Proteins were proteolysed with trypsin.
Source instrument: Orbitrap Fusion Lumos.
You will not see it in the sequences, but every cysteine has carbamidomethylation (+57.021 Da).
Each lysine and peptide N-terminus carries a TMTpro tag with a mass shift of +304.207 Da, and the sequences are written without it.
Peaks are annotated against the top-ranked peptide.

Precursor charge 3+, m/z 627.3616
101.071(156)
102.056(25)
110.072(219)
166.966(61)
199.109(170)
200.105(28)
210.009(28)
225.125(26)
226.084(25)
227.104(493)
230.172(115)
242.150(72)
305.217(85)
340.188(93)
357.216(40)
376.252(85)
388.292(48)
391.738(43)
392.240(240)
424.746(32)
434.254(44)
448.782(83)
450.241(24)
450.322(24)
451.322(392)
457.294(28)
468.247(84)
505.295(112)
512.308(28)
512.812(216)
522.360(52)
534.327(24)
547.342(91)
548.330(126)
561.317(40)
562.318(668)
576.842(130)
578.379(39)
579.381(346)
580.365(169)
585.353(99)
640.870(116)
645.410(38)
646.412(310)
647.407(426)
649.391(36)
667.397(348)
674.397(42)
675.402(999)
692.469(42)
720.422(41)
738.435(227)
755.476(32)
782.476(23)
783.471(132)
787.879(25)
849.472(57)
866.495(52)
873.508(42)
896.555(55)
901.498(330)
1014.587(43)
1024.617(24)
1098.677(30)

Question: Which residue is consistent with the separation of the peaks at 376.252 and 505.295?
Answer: The observed gap, 129.043, agrees with the residue mass of glutamate (E), 129.043.

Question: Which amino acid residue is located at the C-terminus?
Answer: Lysine [K].

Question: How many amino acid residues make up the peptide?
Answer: Length: 12 residues.

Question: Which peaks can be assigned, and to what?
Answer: b4 675.402; b3 562.318; int PE 227.104; a4 647.407; y1 451.322; y3 667.397; b6 901.498; y4 738.435; int PE-CO 199.109; y2 580.365; imm Q 101.071; b2 505.295; int IPE 340.188; tag ion 305.217; b1 376.252; int PELQ 468.247; int LQ 242.150; y5-NH3 849.472; y5 866.495; b7 1014.587; a6 873.508; y4-H2O 720.422; y3-H2O 649.391; y5-H2O++ 424.746; int QA 200.105; imm E 102.056; a3 534.327

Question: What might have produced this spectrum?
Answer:
1. AEGIPELQASEK | 99%

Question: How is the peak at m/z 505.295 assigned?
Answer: Peak at m/z 505.295, assigned b2: the first 2 residues (AE), charge 1+.

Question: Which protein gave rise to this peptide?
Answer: G protein-regulated inducer of neurite outgrowth 1 (Gprin1, Q3UNH4), residues 531 to 542.